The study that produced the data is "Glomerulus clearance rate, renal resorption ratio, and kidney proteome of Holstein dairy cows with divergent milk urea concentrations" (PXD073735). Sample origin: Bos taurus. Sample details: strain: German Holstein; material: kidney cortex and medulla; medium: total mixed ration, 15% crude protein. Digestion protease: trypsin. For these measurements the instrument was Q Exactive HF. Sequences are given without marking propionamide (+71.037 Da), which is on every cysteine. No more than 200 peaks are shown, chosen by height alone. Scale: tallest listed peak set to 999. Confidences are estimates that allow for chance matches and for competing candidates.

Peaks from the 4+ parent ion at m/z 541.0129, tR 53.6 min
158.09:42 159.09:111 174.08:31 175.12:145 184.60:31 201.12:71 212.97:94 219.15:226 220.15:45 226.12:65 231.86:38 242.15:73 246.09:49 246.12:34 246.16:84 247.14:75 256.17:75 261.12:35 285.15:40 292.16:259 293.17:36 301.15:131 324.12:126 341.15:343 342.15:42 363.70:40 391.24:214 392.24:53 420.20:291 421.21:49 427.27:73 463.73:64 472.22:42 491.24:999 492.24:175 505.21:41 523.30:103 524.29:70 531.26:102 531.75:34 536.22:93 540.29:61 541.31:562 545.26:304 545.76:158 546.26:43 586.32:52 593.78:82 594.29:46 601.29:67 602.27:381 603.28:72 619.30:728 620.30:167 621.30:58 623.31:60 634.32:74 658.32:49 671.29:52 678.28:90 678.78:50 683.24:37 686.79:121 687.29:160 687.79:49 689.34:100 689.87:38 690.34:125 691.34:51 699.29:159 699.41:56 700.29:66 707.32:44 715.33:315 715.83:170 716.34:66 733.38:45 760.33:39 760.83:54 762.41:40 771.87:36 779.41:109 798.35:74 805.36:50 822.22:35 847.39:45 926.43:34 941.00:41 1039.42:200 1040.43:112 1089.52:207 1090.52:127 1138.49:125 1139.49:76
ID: YKVPDHWYPQDLQACAR
Match confidence: 99%
Mods: only the fixed ones | Precursor error: +0.6 ppm | Share of listed intensity explained: 59% | From protein: Glutathione S-transferase theta-1 (GSTT1, Q2NL00) | Precursor neutral mass: 2160.022 Da | Residues whose order the peaks leave open: Y1-K2, P4-W7, Q10-D11
Fragment assignments: y1-17 158.09 | immonium W 159.09 | y1 175.12 | int(PQ) 226.12 | int(LQ) 242.15 | int(AC) 246.09 | y4^2+ 246.12 | y2 246.16 | int(YP) 261.12 | b2 292.16 | b2 13C 293.17 | int(PQD) 341.15 | int(PQD) 13C 342.15 | b3 391.24 | y3 420.20 | y3 13C 421.21 | b7^2+ 463.73 | y4 491.24 | y4 13C 492.24 | int(PDHW) 536.22 | b8^2+ 545.26 | b8^2+ 13C 545.76 | b8^2+ 13C2 546.26 | b9^2+ 593.78 | b9^2+ 13C 594.29 | y5-17 602.27 | y5-17 13C 603.28 | y5 619.30 | y5 13C 620.30 | y5 13C2 621.30 | int(PDHWY) 699.29 | int(PDHWY) 13C 700.29 | b11^2+ 715.33 | b11^2+ 13C 715.83 | b11^2+ 13C2 716.34 | b12^2+ 771.87 | b7 926.43 | b8 1089.52 | b8 13C 1090.52